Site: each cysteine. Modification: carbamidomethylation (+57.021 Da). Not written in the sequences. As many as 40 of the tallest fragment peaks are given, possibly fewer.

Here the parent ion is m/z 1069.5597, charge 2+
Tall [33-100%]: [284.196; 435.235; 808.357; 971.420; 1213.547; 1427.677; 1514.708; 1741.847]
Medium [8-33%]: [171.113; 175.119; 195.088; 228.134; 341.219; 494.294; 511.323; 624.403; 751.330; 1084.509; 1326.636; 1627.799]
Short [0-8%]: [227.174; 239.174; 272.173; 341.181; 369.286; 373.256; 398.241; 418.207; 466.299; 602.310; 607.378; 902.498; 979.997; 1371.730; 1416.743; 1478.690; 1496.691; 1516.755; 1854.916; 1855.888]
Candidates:
1) AVLLNLSTIELYGSNDPYR | very high
Modified residues: none
Chemical formula: C96H152N24O31
Theoretical neutral mass: 2137.1055 Da
Intensity explained: 88%
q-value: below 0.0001
Protein match: Syntaxin-binding protein 5 (Stxbp5, Q8K400)
Position in protein: 662-680
Precursor neutral mass: 2137.105 Da
Annotated peaks: 435.235 [y3], 1514.708 [y13], 1213.547 [y10], 284.196 [b3], 808.357 [y7], 1427.677 [y12], 971.420 [y8], 1741.847 [y15], 1326.636 [y11], 1084.509 [y9], 1627.799 [y14], 171.113 [b2], 175.119 [y1], 511.323 [b5], 341.219 [internal-LLN], 624.403 [b6], 228.134 [internal-LN], 494.294 [b5-NH3], 751.330 [y6], 1854.916 [y16], 607.378 [b6-NH3], 227.174 [internal-LL], 418.207 [y3-NH3], 1496.691 [y13-H2O]

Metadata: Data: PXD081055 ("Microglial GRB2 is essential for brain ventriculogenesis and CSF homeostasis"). Organism(s): Mus musculus. Conditions of this sample: material: whole brain; genotype: microglia-specific Grb2 knockout (Cx3cr1-Cre Grb2 fl/fl); health: hydrocephalus. Digest: trypsin. Fragment spectra were generated by HCD and measured on Q Exactive Plus.